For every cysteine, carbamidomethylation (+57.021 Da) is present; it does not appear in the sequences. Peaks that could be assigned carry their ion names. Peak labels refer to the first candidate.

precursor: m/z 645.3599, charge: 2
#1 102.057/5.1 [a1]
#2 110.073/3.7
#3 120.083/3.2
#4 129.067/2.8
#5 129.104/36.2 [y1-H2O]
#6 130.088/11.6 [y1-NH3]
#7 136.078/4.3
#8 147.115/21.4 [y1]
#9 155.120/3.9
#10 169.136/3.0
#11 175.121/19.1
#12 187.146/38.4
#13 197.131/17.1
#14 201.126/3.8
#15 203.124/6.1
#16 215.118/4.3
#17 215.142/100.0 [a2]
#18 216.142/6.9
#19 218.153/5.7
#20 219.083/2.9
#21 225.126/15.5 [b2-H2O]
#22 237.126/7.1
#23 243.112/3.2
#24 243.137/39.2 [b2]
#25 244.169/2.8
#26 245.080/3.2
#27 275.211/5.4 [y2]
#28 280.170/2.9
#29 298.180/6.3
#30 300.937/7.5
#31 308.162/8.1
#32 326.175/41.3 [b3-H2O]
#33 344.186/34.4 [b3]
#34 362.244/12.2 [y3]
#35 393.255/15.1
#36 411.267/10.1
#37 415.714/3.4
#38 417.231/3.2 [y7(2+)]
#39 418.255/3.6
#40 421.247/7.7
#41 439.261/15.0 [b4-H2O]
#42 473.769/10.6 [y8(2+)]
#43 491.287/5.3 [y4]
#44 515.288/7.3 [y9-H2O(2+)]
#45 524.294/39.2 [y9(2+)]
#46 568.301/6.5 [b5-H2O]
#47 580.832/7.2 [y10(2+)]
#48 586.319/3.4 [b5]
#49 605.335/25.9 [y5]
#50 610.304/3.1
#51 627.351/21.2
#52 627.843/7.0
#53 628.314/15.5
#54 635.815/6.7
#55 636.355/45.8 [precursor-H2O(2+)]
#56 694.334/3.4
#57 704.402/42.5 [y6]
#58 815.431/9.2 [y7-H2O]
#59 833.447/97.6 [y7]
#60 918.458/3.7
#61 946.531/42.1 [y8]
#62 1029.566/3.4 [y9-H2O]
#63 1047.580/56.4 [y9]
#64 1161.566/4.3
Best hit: ELTIEVNESKK (confidence 0.99)
PTMs: none; Theoretical neutral mass: 1288.6874 Da; Error: +13.8 ppm; Explained intensity: 73%; Bonds covered: 10 of 10; Order not fixed by the main ion series: none

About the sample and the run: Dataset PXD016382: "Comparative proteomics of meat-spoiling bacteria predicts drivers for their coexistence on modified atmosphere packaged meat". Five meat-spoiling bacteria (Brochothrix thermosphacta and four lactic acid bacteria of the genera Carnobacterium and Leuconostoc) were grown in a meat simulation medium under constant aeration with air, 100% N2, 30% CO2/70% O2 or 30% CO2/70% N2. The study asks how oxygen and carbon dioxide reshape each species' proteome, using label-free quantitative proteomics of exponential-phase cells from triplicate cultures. Conditions of this sample: material: bacterial cells; medium: meat simulation medium; time: exponential growth phase. Cleavage enzyme: trypsin. Which instrument and fragmentation? Q Exactive HF-X and HCD.